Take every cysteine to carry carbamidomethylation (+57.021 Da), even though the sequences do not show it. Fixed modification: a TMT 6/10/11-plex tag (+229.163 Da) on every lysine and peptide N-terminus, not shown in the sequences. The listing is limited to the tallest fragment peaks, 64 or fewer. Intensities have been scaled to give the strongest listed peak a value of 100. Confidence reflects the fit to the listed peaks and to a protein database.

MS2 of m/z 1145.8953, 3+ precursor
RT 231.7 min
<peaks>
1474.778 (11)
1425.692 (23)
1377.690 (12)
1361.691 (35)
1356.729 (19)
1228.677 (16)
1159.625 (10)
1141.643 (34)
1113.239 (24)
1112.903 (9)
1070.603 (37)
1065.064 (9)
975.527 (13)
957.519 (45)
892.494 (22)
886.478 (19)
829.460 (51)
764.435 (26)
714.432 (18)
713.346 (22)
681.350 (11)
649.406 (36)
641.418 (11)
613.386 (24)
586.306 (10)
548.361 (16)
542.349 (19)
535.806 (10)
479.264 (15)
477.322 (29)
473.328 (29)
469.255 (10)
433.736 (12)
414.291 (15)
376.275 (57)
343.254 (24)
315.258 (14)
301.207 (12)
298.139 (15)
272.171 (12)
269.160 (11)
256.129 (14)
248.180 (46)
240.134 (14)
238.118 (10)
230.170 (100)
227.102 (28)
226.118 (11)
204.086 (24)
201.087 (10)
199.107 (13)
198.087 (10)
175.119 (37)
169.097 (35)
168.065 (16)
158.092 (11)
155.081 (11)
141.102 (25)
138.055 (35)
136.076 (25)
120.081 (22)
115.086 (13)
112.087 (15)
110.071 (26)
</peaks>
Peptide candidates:
- IAQATDGALASGAM(ox)GT(ph)GVLPASMM(ox)QDTATK - tentative
- IAQATDGALASGAM(ox)GT(ph)GVLPASM(ox)MQDTATK - tentative
Too few site-determining ions to place the modification firmly.
From protein: RIB72 protein (CHLRE_02g091700v5, Q8LKK4); Position in protein: 55-84; Organism: Chlamydomonas reinhardtii; Measured neutral mass: 3434.664 Da
Annotation, assuming the first:
376.28: y1 +K
477.32: y2 +T
548.36: y3 +A
649.41: y4 +T
764.44: y5 +D
892.49: y6 +Q
1425.69: y11
713.35: y11²⁺
343.25: b1 +I
414.29: b2 +A
542.35: b3 +Q
613.39: b4 +A
714.43: b5 +T
829.46: b6 +D
886.48: b7 +G
957.52: b8 +A
1070.60: b9 +L
1141.64: b10 +A
1228.68: b11 +S
1356.73: b13 +GA
975.53: y7-CH4SO
1361.69: y11-CH4SO
681.35: y11-CH4SO²⁺
1474.78: y12-CH4SO
315.26: a1
1113.24: p-H3PO4³⁺
141.10: internal PA-CO
169.10: internal PA
238.12: internal PAS-H2O
256.13: internal PAS
230.17: intact tag

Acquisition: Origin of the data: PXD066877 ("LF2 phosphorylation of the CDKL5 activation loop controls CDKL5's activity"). Sample: Chlamydomonas reinhardtii. Recorded for this sample: method: TMT 6-plex, Q Exactive Plus. Protein digestion was performed with trypsin. The technique used to fragment the peptides was HCD.